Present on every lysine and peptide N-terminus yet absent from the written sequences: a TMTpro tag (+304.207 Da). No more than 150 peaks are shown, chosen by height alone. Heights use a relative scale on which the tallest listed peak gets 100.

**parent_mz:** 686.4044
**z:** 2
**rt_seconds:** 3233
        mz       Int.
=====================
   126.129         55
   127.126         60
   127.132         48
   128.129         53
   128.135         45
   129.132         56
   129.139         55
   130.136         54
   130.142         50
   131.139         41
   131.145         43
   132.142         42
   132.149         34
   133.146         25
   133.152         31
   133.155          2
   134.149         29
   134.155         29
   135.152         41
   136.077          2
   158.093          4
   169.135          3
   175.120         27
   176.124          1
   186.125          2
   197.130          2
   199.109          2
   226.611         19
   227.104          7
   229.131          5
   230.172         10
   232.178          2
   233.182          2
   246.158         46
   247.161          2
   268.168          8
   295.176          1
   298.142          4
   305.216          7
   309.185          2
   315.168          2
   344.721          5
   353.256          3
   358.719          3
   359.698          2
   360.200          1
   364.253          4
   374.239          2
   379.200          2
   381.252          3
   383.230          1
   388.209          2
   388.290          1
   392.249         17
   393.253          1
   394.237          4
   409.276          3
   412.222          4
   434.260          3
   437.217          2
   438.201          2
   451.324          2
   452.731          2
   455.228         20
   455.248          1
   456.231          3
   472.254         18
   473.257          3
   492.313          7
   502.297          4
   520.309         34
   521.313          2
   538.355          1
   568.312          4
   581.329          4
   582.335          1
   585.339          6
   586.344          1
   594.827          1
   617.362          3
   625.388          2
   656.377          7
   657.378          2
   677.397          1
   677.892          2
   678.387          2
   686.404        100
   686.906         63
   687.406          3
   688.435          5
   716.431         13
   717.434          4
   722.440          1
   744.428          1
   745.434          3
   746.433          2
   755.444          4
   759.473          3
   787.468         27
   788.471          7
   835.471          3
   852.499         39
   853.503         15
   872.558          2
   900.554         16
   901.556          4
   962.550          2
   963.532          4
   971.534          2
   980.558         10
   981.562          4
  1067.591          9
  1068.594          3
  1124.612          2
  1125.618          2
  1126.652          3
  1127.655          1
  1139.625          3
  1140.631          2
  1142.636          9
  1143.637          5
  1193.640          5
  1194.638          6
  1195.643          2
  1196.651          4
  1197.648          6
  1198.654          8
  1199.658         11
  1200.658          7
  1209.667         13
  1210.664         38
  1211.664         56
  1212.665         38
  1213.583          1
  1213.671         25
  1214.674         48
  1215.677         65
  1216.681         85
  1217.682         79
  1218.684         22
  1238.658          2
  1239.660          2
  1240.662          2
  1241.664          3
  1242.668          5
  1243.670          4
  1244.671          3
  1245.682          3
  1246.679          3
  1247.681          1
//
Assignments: 175.12 = y1 +R, 246.16 = y2 +A, 472.25 = y4 +PE, 585.34 = y5 +L, 656.38 = y6 +A, 755.44 = y7 +V, 852.50 = y8 +P, 980.56 = y9 +Q, 392.25 = b1 +S, 520.31 = b2 +Q, 617.36 = b3 +P, 716.43 = b4 +V, 787.47 = b5 +A, 900.55 = b6 +L, 1126.65 = b8 +PE, 158.09 = y1-17, 229.13 = y2-17, 455.23 = y4-17, 568.31 = y5-17, 835.47 = y8-17, 962.55 = y9-18, 963.53 = y9-17, 502.30 = b2-18, 364.25 = a1, 492.31 = a2, 688.44 = a4, 759.47 = a5, 872.56 = a6, 677.40 = parent-18(2+), 677.89 = parent-17(2+), 686.40 = parent(2+), 268.17 = internal PVA, 298.14 = internal PEA, 381.25 = internal PVAL, 305.22 = tag ion, 126.13 = reporter, 127.13 = reporter, 127.13 = reporter, 128.13 = reporter, 128.14 = reporter, 129.13 = reporter, 129.14 = reporter, 130.14 = reporter, 130.14 = reporter, 131.14 = reporter, 131.15 = reporter, 132.14 = reporter, 132.15 = reporter, 133.15 = reporter, 133.15 = reporter, 133.16 = reporter, 134.15 = reporter, 134.16 = reporter, 135.15 = reporter, 176.12 = y1 M+1, 247.16 = y2 M+1, 393.25 = b1 M+1, 456.23 = y4-17 M+1, 473.26 = y4 M+1, 521.31 = b2 M+1, 586.34 = y5 M+1, 657.38 = y6 M+1, 678.39 = parent-17(2+) M+1, 686.91 = parent(2+) M+1, 687.41 = parent(2+) M+2, 717.43 = b4 M+1, 788.47 = b5 M+1, 853.50 = y8 M+1, 901.56 = b6 M+1, 981.56 = y9 M+1, 1127.66 = b8 M+1
Interpretation: SQPVALPEAR
Confidence in the match: secure
Molecular formula: C54[13C]7H103N15[15N]2O18 | Monoisotopic mass: 1370.7843 Da | Mass error: +7.3 ppm | Explained intensity: 66% | Protein's organism: Mus musculus | Neutral mass: 1370.794 Da | Order taken from the database: P7-E8

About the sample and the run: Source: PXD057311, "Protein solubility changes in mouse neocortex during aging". The analysed material came from Mus musculus. Conditions of this sample: run type: fraction series; material: neocortex; fraction: basic pH fraction 54. The digesting enzyme was trypsin. Instrument: Orbitrap Exploris 480; fragmentation: HCD.